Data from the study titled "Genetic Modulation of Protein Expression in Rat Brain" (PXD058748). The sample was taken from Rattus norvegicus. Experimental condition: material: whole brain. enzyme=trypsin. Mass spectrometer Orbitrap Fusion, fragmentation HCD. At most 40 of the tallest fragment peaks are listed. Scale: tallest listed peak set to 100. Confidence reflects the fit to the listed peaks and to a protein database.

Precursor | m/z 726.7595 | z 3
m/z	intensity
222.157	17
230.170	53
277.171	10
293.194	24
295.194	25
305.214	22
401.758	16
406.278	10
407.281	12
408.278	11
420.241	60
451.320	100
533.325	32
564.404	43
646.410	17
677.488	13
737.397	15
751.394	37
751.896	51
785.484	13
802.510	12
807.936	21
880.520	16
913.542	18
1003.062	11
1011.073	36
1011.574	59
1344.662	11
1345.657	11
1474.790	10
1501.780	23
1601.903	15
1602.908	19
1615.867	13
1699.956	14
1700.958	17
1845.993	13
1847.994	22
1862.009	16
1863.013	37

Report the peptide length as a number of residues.
13 residues long.

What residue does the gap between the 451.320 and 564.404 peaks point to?
The step is 113.084; leucine or isoleucine (L/I) has residue mass 113.084 and matches it.

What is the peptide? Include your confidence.
(tmtpro)-DIIRQPSEEEIIK(tmtpro), probability 99%

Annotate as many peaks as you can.
305.214	cleaved tag
401.758	b4++
420.241	b1
451.320	y1
533.325	b2
564.404	y2
646.410	b3
677.488	y3
751.394	b10++
751.896	b10++ isotope
785.484	b4-NH3
802.510	b4
807.936	b11++
913.542	b5-NH3
1501.780	b10

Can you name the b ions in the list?
b1, b2, b3, b4, b10 and b11.

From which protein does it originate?
Astrocytic phosphoprotein PEA-15 (Pea15, Q5U318), residues 110 to 122.

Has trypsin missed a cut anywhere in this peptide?
1, namely after R4.

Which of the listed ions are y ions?
y1, y2 and y3.